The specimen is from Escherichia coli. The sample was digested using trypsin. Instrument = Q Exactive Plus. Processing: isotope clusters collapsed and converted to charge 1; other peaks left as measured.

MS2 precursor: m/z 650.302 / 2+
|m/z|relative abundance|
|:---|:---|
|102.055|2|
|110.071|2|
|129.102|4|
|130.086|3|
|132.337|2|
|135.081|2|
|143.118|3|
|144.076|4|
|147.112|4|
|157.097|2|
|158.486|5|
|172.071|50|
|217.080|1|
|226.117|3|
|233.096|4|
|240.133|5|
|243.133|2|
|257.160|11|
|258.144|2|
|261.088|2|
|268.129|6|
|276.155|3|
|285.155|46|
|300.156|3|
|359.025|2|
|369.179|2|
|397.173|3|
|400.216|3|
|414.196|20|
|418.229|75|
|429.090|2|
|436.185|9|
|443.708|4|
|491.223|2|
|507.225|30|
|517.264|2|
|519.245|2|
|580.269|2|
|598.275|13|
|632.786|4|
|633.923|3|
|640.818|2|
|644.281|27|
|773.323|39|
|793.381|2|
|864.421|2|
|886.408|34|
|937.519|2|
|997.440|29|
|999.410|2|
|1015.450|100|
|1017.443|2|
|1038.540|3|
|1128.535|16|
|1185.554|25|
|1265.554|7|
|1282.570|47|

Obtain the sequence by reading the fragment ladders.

Converting the precursor at m/z 650.302 (2+) to neutral mass gives 1298.589 Da.

y ions, from the C-terminus, starting at water plus a proton (19.018):
y1 147.112: +128.094 = K
y2 276.155: +129.043 = E
y3 436.185: +160.030 = C(+57.02)
y4 507.225: +71.040 = A
y5 644.281: +137.056 = H
y6 773.323: +129.042 = E
y7 886.408: +113.085 = L/I
y8 1015.450: +129.042 = E
y9 1128.535: +113.085 = L/I
y10 1185.554: +57.019 = G
Remaining mass between the last y ion and MH+: 114.04 = N

From a start of one proton (1.007), the b ions read from the N-terminal end:
b2 172.071: +171.064 = possibly G + N (order not shown)
b3 285.155: +113.084 = L/I
b4 414.196: +129.041 = E
b ion 793.381: +379.185 = unidentified residues
b ion 864.421: +71.040 = A
Between the last b ion and the whole peptide (MH+ - H2O): 417.17 = unidentified residues

The assignment is NGIEIEHAC(cam)EK, and calculation gives its mass as 1298.593 Da. Caveat: nothing in these steps tells L from I.

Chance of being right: 0.99
Labelled peaks: {"102.055": "immonium E", "110.071": "immonium H", "129.102": "y1-H2O", "130.086": "y1-NH3", "144.076": "a2", "147.112": "y1", "172.071": "b2", "243.133": "int IE", "257.160": "a3", "258.144": "y2-H2O", "268.129": "b3-NH3", "276.155": "y2", "285.155": "b3", "300.156": "int GIE", "397.173": "b4-NH3", "414.196": "b4", "436.185": "y3", "443.708": "y7++", "507.225": "y4", "644.281": "y5", "773.323": "y6", "793.381": "b7", "864.421": "b8", "886.408": "y7", "997.440": "y8-H2O", "1015.450": "y8", "1128.535": "y9", "1185.554": "y10"}